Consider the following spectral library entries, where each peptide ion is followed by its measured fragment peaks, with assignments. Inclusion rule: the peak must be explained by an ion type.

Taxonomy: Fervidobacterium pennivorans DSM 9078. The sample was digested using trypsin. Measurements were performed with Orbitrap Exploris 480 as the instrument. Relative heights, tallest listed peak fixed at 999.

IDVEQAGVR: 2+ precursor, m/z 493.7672
201.1227 487 a_2
229.1171 635 b_2
328.1833 165 b_3
331.2056 182 y_3
402.2456 326 y_4
513.2819 142 y_5-NH3
530.3006 540 y_5
659.3466 848 y_6
758.4132 703 y_7
873.4391 999 y_8
P(correct): 99%

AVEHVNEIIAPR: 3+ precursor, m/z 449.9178
143.1177 330 a_2
171.1119 136 b_2
175.1186 218 y_1
255.1450 283 y_2-NH3
267.1077 145 int EH
272.1700 139 y_2
343.2087 364 y_3
456.2917 999 y_4
480.2202 135 int EHVN
536.2822 129 b_5
779.3661 417 b_7
P(correct): 99%

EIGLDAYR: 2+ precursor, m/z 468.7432
175.1192 303 y_1
215.1397 823 a_2
338.1844 150 y_2
409.2190 466 y_3
524.2492 773 y_4
694.3505 999 y_6
P(correct): 99%